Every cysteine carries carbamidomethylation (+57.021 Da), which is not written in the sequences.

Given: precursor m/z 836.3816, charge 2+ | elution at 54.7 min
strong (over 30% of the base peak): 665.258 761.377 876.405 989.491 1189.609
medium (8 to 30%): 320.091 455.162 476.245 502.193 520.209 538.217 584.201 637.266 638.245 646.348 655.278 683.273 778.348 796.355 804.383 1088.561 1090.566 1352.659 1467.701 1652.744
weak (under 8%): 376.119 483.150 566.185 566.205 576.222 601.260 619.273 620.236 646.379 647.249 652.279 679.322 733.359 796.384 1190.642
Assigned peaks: 320.091 [b3], 455.162 [a4], 476.245 [y4], 483.150 [b4], 566.185 [b5-H2O], 584.201 [b5], 619.273 [b6-CH4SO], 646.348 [y6], 655.278 [a6], 665.258 [b6-H2O], 683.273 [b6], 761.377 [y7], 778.348 [b7-H2O], 796.355 [b7], 804.383 [p-CH4SO^2], 876.405 [y8], 989.491 [y9], 1088.561 [y10], 1189.609 [y11], 1352.659 [y12], 1467.701 [y13]
Top hit: GM[+15.9949]DYTVIDDGITAER [high]
Calculated monoisotopic mass: 1670.7458 Da
Precursor mass error: +1.7 ppm
Share of listed intensity explained: 78%
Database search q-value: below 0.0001
Residues the ladder does not order: G1-M2, G10-I11, T12-R15

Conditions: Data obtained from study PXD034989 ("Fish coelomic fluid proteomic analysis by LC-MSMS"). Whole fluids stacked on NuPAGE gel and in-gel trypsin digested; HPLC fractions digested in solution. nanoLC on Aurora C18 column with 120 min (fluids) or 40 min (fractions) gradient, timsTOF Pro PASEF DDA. The proteins underwent trypsin digestion. Source instrument: timsTOF Pro.